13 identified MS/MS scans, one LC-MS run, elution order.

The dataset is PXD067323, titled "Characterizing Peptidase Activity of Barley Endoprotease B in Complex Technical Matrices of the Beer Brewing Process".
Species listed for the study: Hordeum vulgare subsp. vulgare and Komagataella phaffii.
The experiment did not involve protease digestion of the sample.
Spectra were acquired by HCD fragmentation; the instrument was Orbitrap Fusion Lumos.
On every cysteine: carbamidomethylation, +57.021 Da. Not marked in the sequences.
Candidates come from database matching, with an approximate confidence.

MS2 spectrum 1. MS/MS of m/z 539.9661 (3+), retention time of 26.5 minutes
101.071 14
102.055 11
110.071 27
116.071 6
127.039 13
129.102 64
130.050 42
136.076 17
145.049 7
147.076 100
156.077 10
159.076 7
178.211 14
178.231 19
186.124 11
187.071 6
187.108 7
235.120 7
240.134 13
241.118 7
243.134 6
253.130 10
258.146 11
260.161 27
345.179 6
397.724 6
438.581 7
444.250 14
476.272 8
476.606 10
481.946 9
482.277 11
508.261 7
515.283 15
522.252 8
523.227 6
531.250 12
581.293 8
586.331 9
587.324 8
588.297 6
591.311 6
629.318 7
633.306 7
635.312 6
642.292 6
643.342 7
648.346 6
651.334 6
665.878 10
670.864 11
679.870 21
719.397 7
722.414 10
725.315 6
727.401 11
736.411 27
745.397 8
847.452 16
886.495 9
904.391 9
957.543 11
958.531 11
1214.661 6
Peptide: KESAVAGKDKTGSVLQ (confident, 99%)
Calculated monoisotopic mass: 1616.8733 Da
Measured neutral mass: 1616.876 Da
Assignments:
147.076  y1
260.161  y2
847.452  y8
745.397  y15++
258.146  b2
345.179  b3
515.283  b5
643.342  b7
679.870  b14++
736.411  b15++
130.050  y1-NH3
243.134  y2-NH3
957.543  y9-H2O
958.531  y9-NH3
240.134  b2-H2O
241.118  b2-NH3
670.864  b14-H2O++
727.401  b15-H2O++
159.076  internal SA
186.124  internal GK
187.108  internal SV
101.071  imm(Q)
102.055  imm(E)

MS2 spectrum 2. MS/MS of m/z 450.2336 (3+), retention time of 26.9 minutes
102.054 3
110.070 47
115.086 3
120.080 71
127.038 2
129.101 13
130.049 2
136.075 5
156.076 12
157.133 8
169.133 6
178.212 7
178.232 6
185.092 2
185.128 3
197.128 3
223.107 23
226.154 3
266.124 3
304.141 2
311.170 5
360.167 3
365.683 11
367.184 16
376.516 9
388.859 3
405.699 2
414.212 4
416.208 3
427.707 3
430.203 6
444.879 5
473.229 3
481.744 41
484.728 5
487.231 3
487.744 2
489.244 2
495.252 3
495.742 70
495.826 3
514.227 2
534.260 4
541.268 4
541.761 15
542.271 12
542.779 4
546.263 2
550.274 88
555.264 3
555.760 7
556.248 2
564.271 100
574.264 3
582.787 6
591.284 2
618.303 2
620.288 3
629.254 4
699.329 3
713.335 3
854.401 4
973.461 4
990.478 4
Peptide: LAPVNPKDETQH (fairly confident, 90%)
Calculated monoisotopic mass: 1347.6783 Da
Measured neutral mass: 1347.679 Da
Assignments:
156.076  y1
514.227  y4
629.254  y5
854.401  y7
427.707  y7++
484.728  y8++
534.260  y9++
582.787  y10++
388.859  y10+++
618.303  y11++
185.128  b2
266.124  y2-H2O
574.264  y10-NH3++
157.133  a2
102.054  imm(E)
110.070  imm(H)

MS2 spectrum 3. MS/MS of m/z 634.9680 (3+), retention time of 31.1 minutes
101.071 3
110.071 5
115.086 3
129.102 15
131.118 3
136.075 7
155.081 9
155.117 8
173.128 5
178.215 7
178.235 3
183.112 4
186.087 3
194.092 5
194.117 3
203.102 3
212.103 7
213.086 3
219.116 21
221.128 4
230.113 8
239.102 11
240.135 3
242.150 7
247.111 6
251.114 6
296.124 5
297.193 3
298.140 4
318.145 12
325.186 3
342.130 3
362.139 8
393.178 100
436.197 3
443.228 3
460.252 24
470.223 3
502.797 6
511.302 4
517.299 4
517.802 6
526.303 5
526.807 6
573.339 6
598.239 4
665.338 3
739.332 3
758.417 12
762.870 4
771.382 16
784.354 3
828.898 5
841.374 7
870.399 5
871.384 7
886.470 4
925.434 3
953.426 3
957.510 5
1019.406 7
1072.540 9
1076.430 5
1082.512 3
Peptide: M[Oxidation]VDPDEKDAQGQLPSRT (confident, 99%)
Calculated monoisotopic mass: 1901.8789 Da
Measured neutral mass: 1901.882 Da
Assignments:
460.252  y4
573.339  y5
758.417  y7
886.470  y8
957.510  y9
1072.540  y10
665.338  y12++
771.382  y14++
828.898  y15++
247.111  b2
362.139  b3
443.228  y4-NH3
762.870  y14-NH3++
183.112  b2-CH4SO
298.140  b3-CH4SO
953.426  b9-CH4SO
219.116  a2
342.130  internal PDE
470.223  internal PDEK
101.071  imm(Q)

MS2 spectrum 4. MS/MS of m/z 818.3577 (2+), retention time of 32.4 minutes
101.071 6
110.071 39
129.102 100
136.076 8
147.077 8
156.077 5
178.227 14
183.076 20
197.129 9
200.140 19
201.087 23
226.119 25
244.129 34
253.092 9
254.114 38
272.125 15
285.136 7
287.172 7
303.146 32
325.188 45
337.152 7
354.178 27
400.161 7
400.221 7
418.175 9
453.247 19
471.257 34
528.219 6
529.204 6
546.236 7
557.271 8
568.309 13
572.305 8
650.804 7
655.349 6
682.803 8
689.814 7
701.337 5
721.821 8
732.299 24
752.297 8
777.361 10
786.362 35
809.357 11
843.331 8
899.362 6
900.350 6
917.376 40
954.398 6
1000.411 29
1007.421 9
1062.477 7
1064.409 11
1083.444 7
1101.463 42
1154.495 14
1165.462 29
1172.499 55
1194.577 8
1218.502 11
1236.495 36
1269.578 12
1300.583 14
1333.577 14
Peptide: [Acetyl]-ASAKATM[Oxidation]GQGEQDHF (confident, 99%)
Calculated monoisotopic mass: 1634.6995 Da
Measured neutral mass: 1634.701 Da
Assignments:
303.146  y2
418.175  y3
546.236  y4
732.299  y6
917.376  y8
1064.409  y9
1165.462  y10
1236.495  y11
682.803  y12++
201.087  b2
272.125  b3
400.221  b4
471.257  b5
572.305  b6
1333.577  b13
285.136  y2-H2O
400.161  y3-H2O
528.219  y4-H2O
529.204  y4-NH3
843.331  y7-NH3
899.362  y8-H2O
900.350  y8-NH3
1000.411  y9-CH4SO
1101.463  y10-CH4SO
1172.499  y11-CH4SO
1218.502  y11-H2O
650.804  y12-CH4SO++
183.076  b2-H2O
254.114  b3-H2O
453.247  b5-H2O
701.337  b7-H2O
1269.578  b13-CH4SO
244.129  a3
786.362  prec-CH4SO++
809.357  prec-H2O++
200.140  internal AK
253.092  internal DH
287.172  internal SAK
101.071  imm(Q)
110.071  imm(H)

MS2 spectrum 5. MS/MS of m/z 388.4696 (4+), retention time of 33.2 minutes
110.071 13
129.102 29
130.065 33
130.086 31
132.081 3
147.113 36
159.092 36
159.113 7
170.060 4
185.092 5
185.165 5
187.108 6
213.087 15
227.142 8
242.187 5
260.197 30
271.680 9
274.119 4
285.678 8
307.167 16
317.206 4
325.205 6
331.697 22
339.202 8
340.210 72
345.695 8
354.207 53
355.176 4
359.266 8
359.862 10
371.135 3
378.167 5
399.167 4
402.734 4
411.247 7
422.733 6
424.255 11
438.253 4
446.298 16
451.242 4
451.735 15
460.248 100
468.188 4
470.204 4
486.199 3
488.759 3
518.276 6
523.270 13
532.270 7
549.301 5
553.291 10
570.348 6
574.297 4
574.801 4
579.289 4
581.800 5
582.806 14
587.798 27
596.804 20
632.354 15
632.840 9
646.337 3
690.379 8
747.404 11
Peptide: IGRRSHPDWSVLK (confident, 99%)
Calculated monoisotopic mass: 1549.8477 Da
Measured neutral mass: 1549.849 Da
Assignments:
147.113  y1
260.197  y2
359.266  y3
446.298  y4
747.404  y6
422.733  y7++
570.348  b5
285.678  b5++
354.207  b6++
402.734  b7++
460.248  b8++
307.167  b8+++
553.291  b9++
596.804  b10++
646.337  b11++
129.102  y1-H2O
130.086  y1-NH3
242.187  y2-H2O
690.379  b6-NH3
345.695  b6-NH3++
451.242  b8-H2O++
451.735  b8-NH3++
587.798  b10-H2O++
159.113  internal SV-CO
185.092  internal PD-CO
187.108  internal SV
213.087  internal PD
274.119  internal WS
399.167  internal PDW
486.199  internal PDWS
110.071  imm(H)
159.092  imm(W)

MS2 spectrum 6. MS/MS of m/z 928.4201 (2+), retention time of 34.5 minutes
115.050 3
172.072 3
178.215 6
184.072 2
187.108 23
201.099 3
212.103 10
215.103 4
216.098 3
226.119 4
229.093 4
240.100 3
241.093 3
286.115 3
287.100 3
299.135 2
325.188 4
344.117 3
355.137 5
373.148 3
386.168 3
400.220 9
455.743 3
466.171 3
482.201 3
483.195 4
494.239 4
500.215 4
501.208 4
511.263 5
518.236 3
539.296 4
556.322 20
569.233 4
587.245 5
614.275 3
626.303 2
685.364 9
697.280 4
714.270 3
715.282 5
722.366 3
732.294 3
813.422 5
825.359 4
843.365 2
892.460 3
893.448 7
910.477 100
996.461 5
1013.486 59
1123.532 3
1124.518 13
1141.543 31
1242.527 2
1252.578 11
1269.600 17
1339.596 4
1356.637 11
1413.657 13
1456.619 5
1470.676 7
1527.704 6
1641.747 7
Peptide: DVGGGGGSQQCPQERPNL (fairly confident, 90%)
Calculated monoisotopic mass: 1854.8279 Da
Measured neutral mass: 1854.826 Da
Assignments:
1013.486  y8
1141.543  y9
1269.600  y10
1356.637  y11
1413.657  y12
1470.676  y13
1527.704  y14
1641.747  y16
215.103  b2
386.168  b5
500.215  b7
587.245  b8
843.365  b10
325.188  y3-H2O
996.461  y8-NH3
1123.532  y9-H2O
1124.518  y9-NH3
1252.578  y10-NH3
626.303  y10-H2O++
1339.596  y11-NH3
482.201  b7-H2O
569.233  b8-H2O
825.359  b10-H2O
187.108  a2
115.050  internal GG
172.072  internal GGG
212.103  internal PN
216.098  internal SQ
226.119  internal PQ
229.093  internal GGGG
511.263  internal PQER

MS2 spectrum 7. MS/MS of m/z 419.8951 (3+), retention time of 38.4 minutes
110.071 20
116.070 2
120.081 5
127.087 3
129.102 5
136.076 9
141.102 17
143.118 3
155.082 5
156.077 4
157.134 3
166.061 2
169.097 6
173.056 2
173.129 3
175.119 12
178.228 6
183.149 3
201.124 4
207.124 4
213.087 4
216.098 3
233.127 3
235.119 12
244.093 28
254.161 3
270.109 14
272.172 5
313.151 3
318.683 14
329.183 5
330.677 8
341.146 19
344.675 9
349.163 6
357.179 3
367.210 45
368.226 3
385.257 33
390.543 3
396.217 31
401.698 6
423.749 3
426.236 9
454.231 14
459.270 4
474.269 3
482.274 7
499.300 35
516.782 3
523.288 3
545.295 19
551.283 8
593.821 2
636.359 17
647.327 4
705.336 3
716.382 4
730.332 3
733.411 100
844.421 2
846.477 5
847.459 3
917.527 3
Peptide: APGDALPHNPLR (confident, 99%)
Calculated monoisotopic mass: 1256.6626 Da
Measured neutral mass: 1256.663 Da
Assignments:
175.119  y1
385.257  y3
499.300  y4
636.359  y5
318.683  y5++
733.411  y6
367.210  y6++
423.749  y7++
917.527  y8
459.270  y8++
516.782  y9++
545.295  y10++
593.821  y11++
396.217  y11+++
169.097  b2
341.146  b4
368.226  y3-NH3
482.274  y4-NH3
716.382  y6-NH3
141.102  a2
313.151  a4
127.087  internal PG-CO
155.082  internal PG
173.056  internal GD
207.124  internal PH-CO
235.119  internal PH
244.093  internal GDA
270.109  internal PGD
349.163  internal PHN
357.179  internal GDAL
454.231  internal PGDAL
551.283  internal PGDALP
110.071  imm(H)

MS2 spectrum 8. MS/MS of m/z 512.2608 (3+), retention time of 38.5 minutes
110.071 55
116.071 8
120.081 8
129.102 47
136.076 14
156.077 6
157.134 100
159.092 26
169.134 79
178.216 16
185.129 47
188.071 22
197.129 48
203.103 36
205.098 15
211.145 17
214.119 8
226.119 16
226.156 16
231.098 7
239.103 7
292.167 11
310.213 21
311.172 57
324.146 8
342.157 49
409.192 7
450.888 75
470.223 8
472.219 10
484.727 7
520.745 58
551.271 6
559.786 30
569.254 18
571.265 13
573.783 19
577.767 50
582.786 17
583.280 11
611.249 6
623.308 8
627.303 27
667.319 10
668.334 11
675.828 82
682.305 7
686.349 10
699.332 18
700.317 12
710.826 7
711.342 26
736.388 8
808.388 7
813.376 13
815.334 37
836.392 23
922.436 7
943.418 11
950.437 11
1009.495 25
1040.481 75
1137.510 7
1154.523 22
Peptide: LAPVNPKDETQHW (confident, 99%)
Calculated monoisotopic mass: 1533.7576 Da
Measured neutral mass: 1533.761 Da
Assignments:
205.098  y1
342.157  y2
571.265  y4
815.334  y6
472.219  y7++
1040.481  y8
520.745  y8++
1154.523  y9
577.767  y9++
627.303  y10++
675.828  y11++
450.888  y11+++
711.342  y12++
185.129  b2
324.146  y2-H2O
1137.510  y9-NH3
569.254  y9-NH3++
667.319  y11-NH3++
157.134  a2
169.134  internal PV-CO
197.129  internal PV
203.103  internal ET-CO
214.119  internal VN
226.156  internal PK
231.098  internal ET
311.172  internal PVN
470.223  internal PKDE
699.332  internal PKDETQ
110.071  imm(H)
159.092  imm(W)

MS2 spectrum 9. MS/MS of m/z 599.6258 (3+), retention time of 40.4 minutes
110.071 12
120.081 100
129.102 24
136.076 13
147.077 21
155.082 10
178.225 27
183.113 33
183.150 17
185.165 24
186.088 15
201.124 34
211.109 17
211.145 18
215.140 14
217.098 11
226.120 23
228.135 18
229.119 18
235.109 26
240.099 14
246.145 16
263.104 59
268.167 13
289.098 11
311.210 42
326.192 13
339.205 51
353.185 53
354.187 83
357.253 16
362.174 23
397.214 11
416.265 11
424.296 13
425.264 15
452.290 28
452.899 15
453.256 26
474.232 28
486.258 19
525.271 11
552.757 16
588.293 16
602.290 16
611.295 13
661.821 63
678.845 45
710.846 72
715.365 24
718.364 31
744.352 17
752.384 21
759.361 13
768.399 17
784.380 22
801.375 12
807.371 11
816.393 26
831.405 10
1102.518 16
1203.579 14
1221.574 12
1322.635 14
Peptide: FDVITGDDGRTKASDVT (fairly confident, 90%)
Calculated monoisotopic mass: 1795.8588 Da
Measured neutral mass: 1795.856 Da
Assignments:
525.271  y10++
1221.574  y12
611.295  y12++
1322.635  y13
661.821  y13++
718.364  y14++
263.104  b2
362.174  b3
201.124  y2-H2O
1203.579  y12-H2O
602.290  y12-H2O++
235.109  a2
120.081  imm(F)

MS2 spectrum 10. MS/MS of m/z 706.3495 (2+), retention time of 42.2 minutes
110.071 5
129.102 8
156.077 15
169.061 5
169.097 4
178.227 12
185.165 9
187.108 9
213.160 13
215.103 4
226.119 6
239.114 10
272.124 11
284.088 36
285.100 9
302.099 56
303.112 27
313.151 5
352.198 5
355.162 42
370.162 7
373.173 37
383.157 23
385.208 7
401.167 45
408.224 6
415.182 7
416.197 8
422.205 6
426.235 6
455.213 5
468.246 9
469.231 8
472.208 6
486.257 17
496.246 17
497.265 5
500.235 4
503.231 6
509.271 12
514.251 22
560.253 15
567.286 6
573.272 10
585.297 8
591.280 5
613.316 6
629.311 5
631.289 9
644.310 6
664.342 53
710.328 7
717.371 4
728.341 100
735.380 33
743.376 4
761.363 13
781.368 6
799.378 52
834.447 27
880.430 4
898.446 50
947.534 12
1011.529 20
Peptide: EGDVIVAPAGSIM[Oxidation]H (confident, 99%)
Calculated monoisotopic mass: 1410.6813 Da
Measured neutral mass: 1410.684 Da
Assignments:
156.077  y1
303.112  y2
416.197  y3
503.231  y4
560.253  y5
631.289  y6
728.341  y7
799.378  y8
898.446  y9
1011.529  y10
302.099  b3
401.167  b4
514.251  b5
613.316  b6
239.114  y2-CH4SO
285.100  y2-H2O
352.198  y3-CH4SO
567.286  y6-CH4SO
664.342  y7-CH4SO
710.328  y7-H2O
735.380  y8-CH4SO
781.368  y8-H2O
834.447  y9-CH4SO
880.430  y9-H2O
947.534  y10-CH4SO
497.265  y10-H2O++
169.061  b2-H2O
284.088  b3-H2O
383.157  b4-H2O
496.246  b5-H2O
373.173  a4
486.257  a5
169.097  internal AP
185.165  internal VI-CO
187.108  internal DV-CO
213.160  internal VI
215.103  internal DV
226.119  internal PAG
272.124  internal GDV
313.151  internal PAGS
385.208  internal GDVI
426.235  internal PAGSI
573.272  internal PAGSIM[Oxidation]
110.071  imm(H)

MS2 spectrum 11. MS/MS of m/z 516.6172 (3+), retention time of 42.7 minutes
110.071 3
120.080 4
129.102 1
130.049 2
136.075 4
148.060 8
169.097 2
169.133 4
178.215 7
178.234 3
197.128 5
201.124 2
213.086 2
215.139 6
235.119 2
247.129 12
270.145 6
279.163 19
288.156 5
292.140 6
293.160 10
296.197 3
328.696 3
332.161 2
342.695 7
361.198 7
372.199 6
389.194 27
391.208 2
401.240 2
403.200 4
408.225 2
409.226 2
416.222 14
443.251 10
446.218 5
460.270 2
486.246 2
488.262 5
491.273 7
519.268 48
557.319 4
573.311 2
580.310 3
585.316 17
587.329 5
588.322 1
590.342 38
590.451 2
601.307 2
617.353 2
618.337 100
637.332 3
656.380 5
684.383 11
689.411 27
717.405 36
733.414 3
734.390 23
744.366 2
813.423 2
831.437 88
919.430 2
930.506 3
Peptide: RGSAFVVPPGHPVVE (confident, 99%)
Calculated monoisotopic mass: 1546.8256 Da
Measured neutral mass: 1546.830 Da
Assignments:
148.060  y1
247.129  y2
443.251  y4
580.310  y5
637.332  y6
734.390  y7
831.437  y8
416.222  y8++
930.506  y9
372.199  b4
519.268  b5
618.337  b6
717.405  b7
130.049  y1-H2O
813.423  y8-H2O
601.307  b6-NH3
491.273  a5
590.342  a6
689.411  a7
169.133  internal VP-CO
197.128  internal VP
235.119  internal HP
292.140  internal PGH
296.197  internal VVP
389.194  internal PPGH
391.208  internal GHPV
486.246  internal PPGHP
488.262  internal PGHPV
585.316  internal PPGHPV
587.329  internal PGHPVV
110.071  imm(H)
120.080  imm(F)

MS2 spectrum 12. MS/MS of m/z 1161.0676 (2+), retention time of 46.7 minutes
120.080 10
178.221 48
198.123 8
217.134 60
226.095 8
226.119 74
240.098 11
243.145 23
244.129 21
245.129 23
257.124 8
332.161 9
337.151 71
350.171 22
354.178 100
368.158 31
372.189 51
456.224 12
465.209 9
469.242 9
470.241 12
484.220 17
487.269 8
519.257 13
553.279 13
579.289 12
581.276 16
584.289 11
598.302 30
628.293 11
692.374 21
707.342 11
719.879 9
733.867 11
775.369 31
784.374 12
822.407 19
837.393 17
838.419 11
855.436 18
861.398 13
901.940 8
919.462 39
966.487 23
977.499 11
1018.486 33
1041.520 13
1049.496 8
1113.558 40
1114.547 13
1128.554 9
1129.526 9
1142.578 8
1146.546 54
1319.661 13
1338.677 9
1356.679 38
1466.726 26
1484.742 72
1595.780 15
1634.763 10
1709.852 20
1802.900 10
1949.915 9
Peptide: [Gln->pyro-Glu]-QQPFPQQPQLPHQHQFPQQ (confident, 98%)
Calculated monoisotopic mass: 2320.1137 Da
Measured neutral mass: 2320.121 Da
Assignments:
372.189  y3
519.257  y4
784.374  y6
1049.496  y8
1146.546  y9
1484.742  y12
919.462  y15++
1041.520  y17++
240.098  b2
337.151  b3
484.220  b4
581.276  b5
837.393  b7
901.940  b15++
257.124  y2-H2O
354.178  y3-H2O
1129.526  y9-NH3
1595.780  y13-NH3
456.224  a4
553.279  a5
470.241  internal QPFP
579.289  internal PQQPQ
598.302  internal PFPQQ
628.293  internal PHQHQ
692.374  internal PQQPQL
775.369  internal PHQHQF
120.080  imm(F)

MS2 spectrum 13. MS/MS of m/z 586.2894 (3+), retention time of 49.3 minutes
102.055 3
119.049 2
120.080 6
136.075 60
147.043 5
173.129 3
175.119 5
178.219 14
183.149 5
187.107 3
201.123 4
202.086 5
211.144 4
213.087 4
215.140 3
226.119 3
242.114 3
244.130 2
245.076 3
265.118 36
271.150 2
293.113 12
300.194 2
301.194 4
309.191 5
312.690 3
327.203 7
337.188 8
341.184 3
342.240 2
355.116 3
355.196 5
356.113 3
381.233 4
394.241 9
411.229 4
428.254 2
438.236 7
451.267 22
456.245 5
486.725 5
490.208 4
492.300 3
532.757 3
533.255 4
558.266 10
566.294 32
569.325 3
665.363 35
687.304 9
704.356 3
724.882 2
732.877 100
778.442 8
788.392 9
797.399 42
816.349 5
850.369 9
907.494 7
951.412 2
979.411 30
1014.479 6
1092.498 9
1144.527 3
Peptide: YEGGRTADEIVDYIR (confident, 99%)
Calculated monoisotopic mass: 1755.8428 Da
Measured neutral mass: 1755.846 Da
Assignments:
175.119  y1
451.267  y3
566.294  y4
665.363  y5
778.442  y6
907.494  y7
732.877  y13++
797.399  y14++
293.113  b2
850.369  b8
979.411  b9
490.208  b9++
1092.498  b10
788.392  y14-H2O++
265.118  a2
951.412  a9
245.076  internal DE
271.150  internal GGR
102.055  imm(E)
136.075  imm(Y)